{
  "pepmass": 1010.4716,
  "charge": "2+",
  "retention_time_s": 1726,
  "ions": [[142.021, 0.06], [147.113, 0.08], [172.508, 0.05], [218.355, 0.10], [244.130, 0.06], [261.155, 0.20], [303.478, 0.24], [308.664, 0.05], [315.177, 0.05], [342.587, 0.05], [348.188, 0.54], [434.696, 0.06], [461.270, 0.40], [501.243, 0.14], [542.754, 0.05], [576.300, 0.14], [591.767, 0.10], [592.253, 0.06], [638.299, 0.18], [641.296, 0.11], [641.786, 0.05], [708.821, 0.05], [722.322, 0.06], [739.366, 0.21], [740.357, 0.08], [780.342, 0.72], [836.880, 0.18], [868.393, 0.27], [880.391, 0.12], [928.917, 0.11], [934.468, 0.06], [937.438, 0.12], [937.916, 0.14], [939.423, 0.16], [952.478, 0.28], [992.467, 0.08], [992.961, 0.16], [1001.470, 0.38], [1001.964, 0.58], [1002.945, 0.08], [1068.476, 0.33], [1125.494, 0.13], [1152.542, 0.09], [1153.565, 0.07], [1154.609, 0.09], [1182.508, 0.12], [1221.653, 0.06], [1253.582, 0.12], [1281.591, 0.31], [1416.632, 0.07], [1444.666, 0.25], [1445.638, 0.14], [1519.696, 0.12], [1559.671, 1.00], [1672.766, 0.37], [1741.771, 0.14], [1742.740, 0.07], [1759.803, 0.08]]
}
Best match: GTRGEHTEAEGGVYDISNK
Confidence: 99%
Alternative assignments: -
Modifications: none | Formula: C83H130N26O33 | Calculated monoisotopic mass: 2018.9294 Da | Source protein: Arginine kinase 1 (Argk1, P48610) | Species: Drosophila melanogaster | Observed mass: 2018.929 Da
Annotation:
147.113,y1
261.155,y2
348.188,y3
461.270,y4
576.300,y5
739.366,y6
952.478,y9
1152.542,y11
1519.696,y14
315.177,b3
501.243,b5
638.299,b6
868.393,b8
939.423,b9
1068.476,b10
1125.494,b11
1182.508,b12
591.767,b12^2
1281.591,b13
641.296,b13^2
1444.666,b14
1559.671,b15
780.342,b15^2
1672.766,b16
836.880,b16^2
1759.803,b17
880.391,b17^2
937.438,b18^2
244.130,y2-NH3
934.468,y9-H2O
722.322,b7-NH3
1741.771,b17-H2O
1742.740,b17-NH3
928.917,b18-NH3^2
1253.582,a13
1001.470,precursor-H2O^2
1001.964,precursor-NH3^2

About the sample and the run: The sample analysed here came from Drosophila melanogaster. Sample conditions: material: cultured cells; medium: Schneider's Drosophila medium; time: 48 h. Digest: trypsin. Fragmentation by HCD; spectra measured on Q Exactive HF.